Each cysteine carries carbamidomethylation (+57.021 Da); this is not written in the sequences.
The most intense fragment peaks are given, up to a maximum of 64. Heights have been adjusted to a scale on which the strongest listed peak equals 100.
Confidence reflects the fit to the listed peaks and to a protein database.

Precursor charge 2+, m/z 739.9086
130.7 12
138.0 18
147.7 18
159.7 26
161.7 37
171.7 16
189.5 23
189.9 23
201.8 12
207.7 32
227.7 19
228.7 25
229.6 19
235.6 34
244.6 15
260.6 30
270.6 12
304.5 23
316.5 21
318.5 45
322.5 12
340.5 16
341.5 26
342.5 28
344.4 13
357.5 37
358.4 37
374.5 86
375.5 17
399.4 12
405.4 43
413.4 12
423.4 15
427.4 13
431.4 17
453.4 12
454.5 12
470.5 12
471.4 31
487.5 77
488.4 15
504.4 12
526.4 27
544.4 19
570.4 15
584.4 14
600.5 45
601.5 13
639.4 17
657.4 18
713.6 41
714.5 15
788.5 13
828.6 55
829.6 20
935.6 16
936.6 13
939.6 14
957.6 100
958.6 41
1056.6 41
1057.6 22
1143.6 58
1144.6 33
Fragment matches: 357.5 y6++; 374.5 y3; 375.5 y3 isotope; 423.4 b4; 487.5 y4; 488.4 y4 isotope; 504.4 b5-H2O; 600.5 y5; 601.5 y5 isotope; 713.6 y6; 714.5 y6 isotope; 828.6 y7; 829.6 y7 isotope; 939.6 y8-H2O; 957.6 y8; 958.6 y8 isotope; 1056.6 y9; 1057.6 y9 isotope; 1143.6 y10; 1144.6 y10 isotope
Peptide matches: {"TSFSVEDLLINLK": "99%"}
Mods: none | Formula: C67H111N15O22 | Theoretical neutral mass: 1477.8028 Da | Intensity explained: 45% | Backbone bonds with an ion: 8 of 12 | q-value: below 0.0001 | Organism: Trichodesmium erythraeum | Observed mass: 1477.803 Da | Residues whose order the peaks leave open: T1-F3, N11-K13

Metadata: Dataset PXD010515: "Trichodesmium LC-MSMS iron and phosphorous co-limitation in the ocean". Sampled organism(s): Trichodesmium erythraeum IMS101. Sample conditions: strain: IMS101. Proteins were proteolysed with trypsin. The instrument in this experiment was Orbitrap Fusion. MS2 resolution: low (0.5 m/z tolerance).